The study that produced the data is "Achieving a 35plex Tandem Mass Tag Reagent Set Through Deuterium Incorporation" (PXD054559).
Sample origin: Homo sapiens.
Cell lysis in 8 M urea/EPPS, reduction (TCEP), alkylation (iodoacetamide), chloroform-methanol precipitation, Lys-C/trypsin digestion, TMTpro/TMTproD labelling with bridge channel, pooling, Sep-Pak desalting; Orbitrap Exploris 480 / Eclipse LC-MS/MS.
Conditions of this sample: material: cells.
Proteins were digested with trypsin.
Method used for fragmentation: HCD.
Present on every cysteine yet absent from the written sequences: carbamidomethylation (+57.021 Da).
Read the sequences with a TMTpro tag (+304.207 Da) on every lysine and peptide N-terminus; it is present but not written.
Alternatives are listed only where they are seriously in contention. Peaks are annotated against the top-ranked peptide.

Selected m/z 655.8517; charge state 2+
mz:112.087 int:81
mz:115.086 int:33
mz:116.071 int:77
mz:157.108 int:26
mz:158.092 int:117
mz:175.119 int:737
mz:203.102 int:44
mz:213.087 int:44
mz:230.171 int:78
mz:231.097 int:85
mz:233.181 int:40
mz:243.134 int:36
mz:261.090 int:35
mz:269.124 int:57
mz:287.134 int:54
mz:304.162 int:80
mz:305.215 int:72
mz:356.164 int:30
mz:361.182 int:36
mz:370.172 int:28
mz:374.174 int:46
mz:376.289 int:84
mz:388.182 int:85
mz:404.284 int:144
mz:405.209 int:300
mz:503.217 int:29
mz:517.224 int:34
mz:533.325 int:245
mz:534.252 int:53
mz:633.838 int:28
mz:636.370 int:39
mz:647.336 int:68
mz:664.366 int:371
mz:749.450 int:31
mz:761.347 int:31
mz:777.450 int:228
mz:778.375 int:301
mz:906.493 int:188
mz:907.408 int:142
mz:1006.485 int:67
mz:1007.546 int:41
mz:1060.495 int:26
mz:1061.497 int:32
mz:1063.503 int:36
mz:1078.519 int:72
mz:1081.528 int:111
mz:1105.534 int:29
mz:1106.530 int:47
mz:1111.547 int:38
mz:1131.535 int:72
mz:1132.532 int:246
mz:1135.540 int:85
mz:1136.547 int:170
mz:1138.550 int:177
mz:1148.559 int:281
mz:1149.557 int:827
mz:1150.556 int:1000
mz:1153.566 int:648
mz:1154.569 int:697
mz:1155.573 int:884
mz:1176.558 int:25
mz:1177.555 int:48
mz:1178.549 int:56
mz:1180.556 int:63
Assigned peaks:
175.12: y(1)+
304.16: y(2)+
405.21: y(3)+
534.25: y(4)+
647.34: y(5)+
778.38: y(6)+
404.28: b(1)+
533.33: b(2)+
664.37: b(3)+
777.45: b(4)+
906.49: b(5)+
1007.55: b(6)+
157.11: y(1)-H2O+
158.09: y(1)-NH3+
287.13: y(2)-NH3+
388.18: y(3)-NH3+
517.22: y(4)-NH3+
761.35: y(6)-NH3+
376.29: a(1)+
636.37: a(3)+
749.45: a(4)+
356.16: int(EML-H2O)
374.17: int(EML)
503.22: int(EMLE)
112.09: immonium R-NH3
305.22: intact tag
Best match: VEMLETER
Certainty: 99%
PTMs: only the fixed ones
Elemental formula: C49[13C]7H96N12[15N]2O19S
Calculated monoisotopic mass: 1309.6872 Da
Matched intensity: 35%
Bond coverage: 7 of 7
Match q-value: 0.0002
From protein: Nuclear mitotic apparatus protein 1 (NUMA1, Q14980)
Measured neutral mass: 1309.689 Da